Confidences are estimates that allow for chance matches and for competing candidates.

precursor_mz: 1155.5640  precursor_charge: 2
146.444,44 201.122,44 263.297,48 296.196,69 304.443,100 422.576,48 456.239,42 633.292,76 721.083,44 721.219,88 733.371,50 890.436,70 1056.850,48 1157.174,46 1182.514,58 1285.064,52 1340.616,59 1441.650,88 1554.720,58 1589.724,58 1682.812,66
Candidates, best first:
1. LGAEKEQLDQSLNSLHQEVDG: 60%
2. none of these: 40%
Neutral mass: 2309.113 Da
Peak identities: 1441.650 = y13, 1682.812 = y15, 1554.720 = y14

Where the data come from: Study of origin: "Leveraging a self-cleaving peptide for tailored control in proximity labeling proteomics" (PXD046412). Sample from Homo sapiens. The sample: material: cells; extract: streptavidin pull-down of biotinylated proteins. Enzymatic digestion was performed using trypsin. Measurements were performed with Q Exactive HF as the instrument. The peak lists were processed by MaxQuant, which moves fragments of known charge to their 1+ m/z.